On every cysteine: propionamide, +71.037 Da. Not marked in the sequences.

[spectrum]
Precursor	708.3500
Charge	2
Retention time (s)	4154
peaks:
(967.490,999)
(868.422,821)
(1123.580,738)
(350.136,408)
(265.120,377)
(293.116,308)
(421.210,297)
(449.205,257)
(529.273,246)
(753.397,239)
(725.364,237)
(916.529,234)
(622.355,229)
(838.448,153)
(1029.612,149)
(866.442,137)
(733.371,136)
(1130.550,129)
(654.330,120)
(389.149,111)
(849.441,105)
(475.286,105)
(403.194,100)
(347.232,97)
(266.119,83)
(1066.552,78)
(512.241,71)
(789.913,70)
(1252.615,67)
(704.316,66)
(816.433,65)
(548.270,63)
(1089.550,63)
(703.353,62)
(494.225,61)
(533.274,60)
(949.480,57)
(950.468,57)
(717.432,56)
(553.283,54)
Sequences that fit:
- YEGVVDMFQTVK (99%)
Mods: none
Molecular formula: C64H98N14O20S
Mass error: +3.7 ppm
Bonds covered: 9 of 11
Source protein: Receptor-type tyrosine-protein phosphatase F (PTPRF, P10586)
Taxon: Homo sapiens
Precursor neutral mass: 1414.685 Da
Residues the ladder does not order: T10-K12
Peak labels: a2 = 265.120, b2 = 293.116, y3 = 347.232, b3 = 350.136, a4 = 421.210, b4 = 449.205, y4 = 475.286, b5 = 548.270, y10-H2O++ = 553.283, y5 = 622.355, y6 = 753.397, y7 = 868.422, y8-H2O = 949.480, y8-NH3 = 950.468, y8 = 967.490, y9 = 1066.552, y10 = 1123.580, y11 = 1252.615

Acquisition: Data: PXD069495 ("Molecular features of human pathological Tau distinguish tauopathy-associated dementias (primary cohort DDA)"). Sample from Homo sapiens. Digestion: trypsin. The instrument was timsTOF Pro.